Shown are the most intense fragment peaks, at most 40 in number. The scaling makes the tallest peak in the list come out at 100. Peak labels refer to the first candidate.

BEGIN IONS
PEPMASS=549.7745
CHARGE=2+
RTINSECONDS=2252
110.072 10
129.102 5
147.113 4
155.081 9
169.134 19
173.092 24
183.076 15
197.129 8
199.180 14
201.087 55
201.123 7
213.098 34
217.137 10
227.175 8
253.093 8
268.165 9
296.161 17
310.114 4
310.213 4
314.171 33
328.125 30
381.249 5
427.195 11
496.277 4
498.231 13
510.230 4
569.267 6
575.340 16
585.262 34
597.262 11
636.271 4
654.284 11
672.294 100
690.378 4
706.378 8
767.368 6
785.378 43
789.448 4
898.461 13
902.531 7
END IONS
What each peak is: y2 +HG = 213.098, y3 +D = 328.125, y4 +V = 427.195, y5 +A = 498.231, y6 +S = 585.262, y7 +S = 672.294, y8 +L = 785.378, y9 +L = 898.461, b2 +EA = 201.087, b3 +L = 314.171, y3-H2O = 310.114, y7-H2O = 654.284, y8-H2O = 767.368, b2-H2O = 183.076, b3-H2O = 296.161, b5-H2O = 496.277, a2 = 173.092, int. LL-CO = 199.180, int. LS = 201.123, int. LL = 227.175, int. DH = 253.093, H immonium = 110.072
Peptide matches:
1. EALLSSAVDHG, 99%
PTMs: none | Calculated monoisotopic mass: 1097.5353 Da | Matched intensity: 78% | Backbone bonds with an ion: 8 of 10 | Organism: Homo sapiens | Observed mass: 1097.534 Da | Residues whose order the peaks leave open: E1-A2, H10-G11
Probable co-eluting peptide: PVLVLSQNTK (2+), giving y1 = 147.113, b2 = 197.129, b3 = 310.213, y6 = 690.378, y7 = 789.448, y8 = 902.531

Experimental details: Organism: Homo sapiens. Method used for fragmentation: HCD.